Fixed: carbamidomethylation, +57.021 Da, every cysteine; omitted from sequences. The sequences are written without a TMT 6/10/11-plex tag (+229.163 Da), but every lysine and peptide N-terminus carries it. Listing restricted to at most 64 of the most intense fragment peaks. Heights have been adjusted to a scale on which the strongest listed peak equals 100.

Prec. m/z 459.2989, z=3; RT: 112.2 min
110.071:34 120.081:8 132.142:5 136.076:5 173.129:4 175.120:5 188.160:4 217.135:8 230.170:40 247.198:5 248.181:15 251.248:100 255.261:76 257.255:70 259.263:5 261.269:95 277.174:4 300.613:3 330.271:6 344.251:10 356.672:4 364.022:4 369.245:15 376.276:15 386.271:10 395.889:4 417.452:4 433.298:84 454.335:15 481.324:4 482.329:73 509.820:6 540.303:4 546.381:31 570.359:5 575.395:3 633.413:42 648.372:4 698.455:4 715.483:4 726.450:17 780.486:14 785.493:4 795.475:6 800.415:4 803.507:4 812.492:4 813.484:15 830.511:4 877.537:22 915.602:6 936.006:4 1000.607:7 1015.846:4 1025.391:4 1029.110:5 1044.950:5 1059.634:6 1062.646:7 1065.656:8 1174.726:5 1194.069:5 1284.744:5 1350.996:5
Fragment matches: 376.276 (y(1) +K), 433.298 (y(2) +G), 546.381 (y(3) +L), 633.413 (y(4) +S), 780.486 (y(5) +F), 877.537 (y(6) +P), 386.271 (b(1) +R), 830.511 (b(5)), 1000.607 (b(7) +LG), 482.329 (b(2)-NH3), 726.450 (b(4)-NH3), 812.492 (b(5)-H2O), 813.484 (b(5)-NH3), 120.081 (imm. F), 230.170 (whole tag)
Suggested sequence: RIPFSLGK
Confidence: 99%
Modified residues: only the fixed ones
Chemical formula: C59[13C]8H112N14[15N]2O14
Precursor error: -0.3 ppm
Explained intensity: 38%
Cleavages seen: 7 of 7
From protein: DNA helicase (MGAL_10B081820, A0A8B6G8E2)
Taxon: Mytilus galloprovincialis
Stretches of unproven order: none

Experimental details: The biological source of the sample is Mytilus galloprovincialis. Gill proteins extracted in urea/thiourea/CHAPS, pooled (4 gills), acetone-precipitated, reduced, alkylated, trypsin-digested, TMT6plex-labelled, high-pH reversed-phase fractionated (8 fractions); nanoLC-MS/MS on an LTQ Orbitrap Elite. Sample conditions: run type: fraction series; material: gills; mixed conditions: control, solvent control (acetone) and TDCPP 10 µg/L at 7 and 28 days; extract: high pH reversed-phase peptide fraction; fraction: fraction 8. Proteins were subjected to digestion with trypsin. Which instrument? LTQ Orbitrap Elite.